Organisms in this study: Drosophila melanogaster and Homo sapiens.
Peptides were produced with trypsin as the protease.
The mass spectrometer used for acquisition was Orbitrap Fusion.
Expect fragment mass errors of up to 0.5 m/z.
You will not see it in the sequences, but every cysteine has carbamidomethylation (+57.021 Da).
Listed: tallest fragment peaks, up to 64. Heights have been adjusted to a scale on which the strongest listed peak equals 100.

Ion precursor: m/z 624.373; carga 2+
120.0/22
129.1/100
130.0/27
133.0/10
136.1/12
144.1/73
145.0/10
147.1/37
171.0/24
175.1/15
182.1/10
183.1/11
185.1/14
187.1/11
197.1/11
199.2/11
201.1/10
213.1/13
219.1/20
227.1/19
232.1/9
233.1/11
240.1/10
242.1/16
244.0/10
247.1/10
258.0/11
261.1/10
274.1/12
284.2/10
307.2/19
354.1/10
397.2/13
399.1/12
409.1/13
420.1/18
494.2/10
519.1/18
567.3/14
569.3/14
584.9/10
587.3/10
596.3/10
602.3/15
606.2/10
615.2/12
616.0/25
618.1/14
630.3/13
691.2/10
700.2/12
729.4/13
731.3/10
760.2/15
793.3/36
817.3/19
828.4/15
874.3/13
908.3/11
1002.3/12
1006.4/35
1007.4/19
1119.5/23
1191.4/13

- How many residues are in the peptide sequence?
  11 residues in total.

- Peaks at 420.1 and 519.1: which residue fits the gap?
  A gap of 99.0 fits valine (V), residue mass 99.1.

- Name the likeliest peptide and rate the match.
  1. KLSTSIVVLCK: 0.99

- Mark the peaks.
  147.1 (y(1)) | 307.2 (y(2)) | 420.1 (y(3)) | 519.1 (y(4)) | 618.1 (y(5)) | 731.3 (y(6)) | 1006.4 (y(9)) | 1119.5 (y(10)) | 242.1 (b(2)) | 630.3 (b(6)) | 729.4 (b(7)) | 828.4 (b(8)) | 129.1 (y(1)-18) | 615.2 (prec-18^2) | 1007.4 (y(9) isotope)

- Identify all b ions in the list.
  b2, b6, b7 and b8.

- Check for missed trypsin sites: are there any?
  The count is 1, after K1.

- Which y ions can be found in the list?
  y1, y2, y3, y4, y5, y6, y9 and y10.